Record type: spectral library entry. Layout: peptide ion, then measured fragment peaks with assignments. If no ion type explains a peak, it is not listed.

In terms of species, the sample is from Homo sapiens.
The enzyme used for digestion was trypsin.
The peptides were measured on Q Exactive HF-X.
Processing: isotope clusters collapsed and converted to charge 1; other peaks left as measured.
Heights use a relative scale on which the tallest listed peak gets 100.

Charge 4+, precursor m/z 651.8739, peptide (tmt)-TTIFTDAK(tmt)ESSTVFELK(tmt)
102.055 6 E immonium
120.081 100 F immonium
230.171 33 tag ion
249.124 12 internal FT
277.119 9 internal FE
376.277 51 y(1)+
432.267 8 b(2)+
489.361 40 y(2)+
545.352 23 b(3)+
600.394 5 y(3)-H2O+
618.405 19 y(3)+
692.421 13 b(4)+
765.474 21 y(4)+
793.469 6 b(5)+
908.496 8 b(6)+
1318.781 8 b(8)-H2O+
1336.792 15 b(8)+
1465.835 13 b(9)+
1552.868 7 b(10)+
1611.905 5 a(11)+
1621.891 7 b(11)-H2O+
1639.901 9 b(11)+
1712.954 10 a(12)+
1722.938 23 b(12)-H2O+
1740.949 14 b(12)+
1812.024 5 y(12)+
1840.017 5 b(13)+
Confidence in the match: secure

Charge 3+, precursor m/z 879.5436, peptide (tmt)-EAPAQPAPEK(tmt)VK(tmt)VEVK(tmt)
230.171 23 tag ion
297.156 4 internal PAQ
331.218 6 a(1)+
359.213 20 b(1)+
376.277 7 y(1)+
402.256 7 a(2)+
430.251 23 b(2)+
475.345 4 y(2)+
527.304 3 b(3)+
598.341 8 b(4)+
604.388 4 y(3)+
698.405 4 a(5)+
703.457 3 y(4)+
726.400 16 b(5)+
894.490 4 b(7)+
1060.717 5 y(5)+
1159.784 4 y(6)+
1477.844 3 b(10)+
1517.043 6 y(7)+
1743.139 20 y(9)+
1911.229 32 y(11)+
1934.171 3 b(12)+
2022.266 5 y(12)-NH3+
2162.284 5 b(14)+
2207.379 19 y(14)+
2278.409 7 y(15)+
2636.623 100 precursor+
Confidence in the match: secure

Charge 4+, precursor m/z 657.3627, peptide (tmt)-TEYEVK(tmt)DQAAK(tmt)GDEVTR
136.076 3 Y immonium
158.093 4 y(1)-NH3+
175.119 17 y(1)+
230.171 32 tag ion
375.236 4 y(3)+
460.262 5 b(2)+
504.279 11 y(4)+
752.368 5 b(4)+
1208.697 3 b(6)+
1286.699 3 y(10)-NH3+
1303.720 9 y(10)+
1323.724 12 b(7)+
1451.784 3 b(8)+
1875.079 3 y(13)+
2123.166 13 b(13)+
2252.209 9 b(14)+
2351.276 3 b(15)+
2626.440 100 precursor+
Confidence in the match: secure

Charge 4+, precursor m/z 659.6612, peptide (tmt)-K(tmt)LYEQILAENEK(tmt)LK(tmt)
101.071 9 Q immonium
102.055 9 E immonium
136.076 33 Y immonium
230.171 76 tag ion
376.277 30 y(1)+
489.361 9 y(2)+
559.435 8 a(1)+
587.430 13 b(1)+
672.519 9 a(2)+
700.515 9 b(2)+
835.584 7 a(3)+
863.579 9 b(3)+
964.625 9 a(4)+
992.621 19 b(4)+
1089.706 8 y(5)+
1092.686 17 a(5)+
1120.681 54 b(5)+
1205.770 8 a(6)+
1233.765 26 b(6)+
1289.786 14 y(7)+
1346.849 14 b(7)+
1402.871 16 y(8)+
1417.888 6 b(8)+
2635.627 100 precursor+
Confidence in the match: secure